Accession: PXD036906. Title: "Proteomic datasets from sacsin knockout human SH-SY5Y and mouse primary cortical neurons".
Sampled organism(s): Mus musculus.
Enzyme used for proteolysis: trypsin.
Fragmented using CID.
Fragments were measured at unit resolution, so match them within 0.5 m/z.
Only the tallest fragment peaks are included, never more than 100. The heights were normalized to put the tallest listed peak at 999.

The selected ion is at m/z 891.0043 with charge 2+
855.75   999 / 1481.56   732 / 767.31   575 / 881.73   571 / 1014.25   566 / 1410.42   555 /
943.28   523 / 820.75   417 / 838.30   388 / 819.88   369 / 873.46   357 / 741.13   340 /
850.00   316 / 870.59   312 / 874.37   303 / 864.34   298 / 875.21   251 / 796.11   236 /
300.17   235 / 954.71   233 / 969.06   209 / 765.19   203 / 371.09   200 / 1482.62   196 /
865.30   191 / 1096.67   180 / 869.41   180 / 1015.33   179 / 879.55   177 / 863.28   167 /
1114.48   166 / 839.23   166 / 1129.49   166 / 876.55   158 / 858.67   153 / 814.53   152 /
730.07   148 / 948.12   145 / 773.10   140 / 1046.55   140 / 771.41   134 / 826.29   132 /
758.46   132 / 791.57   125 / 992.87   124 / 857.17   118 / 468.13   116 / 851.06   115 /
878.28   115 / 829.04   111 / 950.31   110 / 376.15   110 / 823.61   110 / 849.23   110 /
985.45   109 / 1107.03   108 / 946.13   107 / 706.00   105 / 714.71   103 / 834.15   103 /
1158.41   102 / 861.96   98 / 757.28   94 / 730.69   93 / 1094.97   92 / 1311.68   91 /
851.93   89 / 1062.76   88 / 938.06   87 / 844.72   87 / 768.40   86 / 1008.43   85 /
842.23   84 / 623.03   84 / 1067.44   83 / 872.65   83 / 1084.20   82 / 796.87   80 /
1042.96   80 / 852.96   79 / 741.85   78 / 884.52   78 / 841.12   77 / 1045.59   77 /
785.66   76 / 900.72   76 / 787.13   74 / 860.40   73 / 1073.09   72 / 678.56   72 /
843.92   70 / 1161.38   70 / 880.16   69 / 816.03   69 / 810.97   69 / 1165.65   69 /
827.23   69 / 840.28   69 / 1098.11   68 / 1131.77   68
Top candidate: [TMT6plex]-QGQETAVAPSLVAPAL (prob. 0.50)
Matched peaks:
300.17,y3
371.09,y4
767.31,y8
768.40,y8 iso1
773.10,b5
826.29,b6-18
838.30,y9
839.23,y9 iso1
881.73,prec-18^2+
943.28,b7
1008.43,y11
1014.25,b8
1015.33,b8 iso1
1311.68,b11
1410.42,b12
1481.56,b13
1482.62,b13 iso1